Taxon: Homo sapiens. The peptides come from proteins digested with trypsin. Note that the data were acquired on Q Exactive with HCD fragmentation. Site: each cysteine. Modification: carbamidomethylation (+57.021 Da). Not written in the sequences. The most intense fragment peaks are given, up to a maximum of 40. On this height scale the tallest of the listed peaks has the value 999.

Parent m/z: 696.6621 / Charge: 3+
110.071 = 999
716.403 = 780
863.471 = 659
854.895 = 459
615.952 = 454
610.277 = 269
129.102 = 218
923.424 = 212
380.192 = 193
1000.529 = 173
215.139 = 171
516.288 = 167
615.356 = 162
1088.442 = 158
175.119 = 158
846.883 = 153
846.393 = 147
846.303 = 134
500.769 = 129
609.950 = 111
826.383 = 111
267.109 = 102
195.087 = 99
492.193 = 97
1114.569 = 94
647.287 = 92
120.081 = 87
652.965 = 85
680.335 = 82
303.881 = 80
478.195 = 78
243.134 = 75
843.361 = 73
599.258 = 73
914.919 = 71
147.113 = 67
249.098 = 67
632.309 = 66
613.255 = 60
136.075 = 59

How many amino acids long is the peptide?
Length: 17 residues.

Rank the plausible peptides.
IEHGYENMNHFTVNLNR
Assignment confidence: 99%

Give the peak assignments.
| m/z | ion |
|---|---|
| 110.071 | imm(H) |
| 120.081 | imm(F) |
| 136.075 | imm(Y) |
| 175.119 | y1 |
| 195.087 | int HG |
| 215.139 | a2 |
| 243.134 | b2 |
| 249.098 | int EH-H2O |
| 267.109 | int EH |
| 380.192 | b3 |
| 500.769 | y8++ |
| 516.288 | y4 |
| 613.255 | b10++ |
| 615.356 | y5 |
| 615.952 | y15+++ |
| 680.335 | y11++ |
| 716.403 | y6 |
| 826.383 | y13++ |
| 843.361 | b7 |
| 854.895 | y14++ |
| 863.471 | y7 |
| 914.919 | y15-NH3++ |
| 923.424 | y15++ |
| 1000.529 | y8 |
| 1088.442 | b9 |
| 1114.569 | y9 |